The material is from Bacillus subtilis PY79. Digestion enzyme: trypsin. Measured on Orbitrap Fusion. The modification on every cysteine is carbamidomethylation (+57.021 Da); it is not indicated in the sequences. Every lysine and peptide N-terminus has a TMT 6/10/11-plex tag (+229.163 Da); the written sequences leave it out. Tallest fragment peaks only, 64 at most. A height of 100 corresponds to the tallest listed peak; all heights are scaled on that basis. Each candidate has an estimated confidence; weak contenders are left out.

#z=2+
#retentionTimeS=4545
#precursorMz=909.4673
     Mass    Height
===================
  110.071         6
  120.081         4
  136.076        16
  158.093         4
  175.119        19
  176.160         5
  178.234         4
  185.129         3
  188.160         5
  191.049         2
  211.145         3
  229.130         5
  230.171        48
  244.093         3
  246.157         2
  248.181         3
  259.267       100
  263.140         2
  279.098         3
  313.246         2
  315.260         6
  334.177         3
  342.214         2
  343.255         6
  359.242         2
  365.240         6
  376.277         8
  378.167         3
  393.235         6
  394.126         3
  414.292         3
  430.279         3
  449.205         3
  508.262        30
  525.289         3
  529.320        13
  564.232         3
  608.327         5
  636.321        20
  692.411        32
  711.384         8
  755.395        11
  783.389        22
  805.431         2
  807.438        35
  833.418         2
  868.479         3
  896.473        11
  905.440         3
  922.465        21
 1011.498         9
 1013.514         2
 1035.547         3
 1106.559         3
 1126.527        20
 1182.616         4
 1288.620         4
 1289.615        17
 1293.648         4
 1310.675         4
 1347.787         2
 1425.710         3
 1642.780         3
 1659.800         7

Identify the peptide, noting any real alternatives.
YDQFIDDYVALAR
Probability: 99%
Alternative assignments: none in contention

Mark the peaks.
230.171 intact tag; 807.438 y7; 692.411 y6; 508.262 b2; 783.389 b4; 922.465 y8; 636.321 b3; 1126.527 b7; 175.119 y1; 136.076 Imm-Y; 896.473 b5; 755.395 a4; 1011.498 b6; 393.235 b1; 365.240 a1; 608.327 a3; 229.130 y2-NH3; 1310.675 y11; 158.093 y1-NH3; 120.081 Imm-F; 1293.648 y11-NH3; 1182.616 y10; 905.440 y8-NH3; 334.177 internal YVA; 378.167 internal DYV; 449.205 internal DYVA; 430.279 y4; 244.093 internal DQ; 1425.710 y12; 394.126 internal DDY; 279.098 internal DY; 185.129 internal AL; 1035.547 y9; 868.479 a5; 246.157 y2; 359.242 y3; 263.140 internal YV; 342.214 y3-NH3

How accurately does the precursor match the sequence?
The calculated m/z equals 909.4672; accordingly, the error equals +0.1 ppm.

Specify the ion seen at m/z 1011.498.
The annotation at m/z 1011.498 is b6, which stands for the first 6 residues (YDQFID), charge 1+.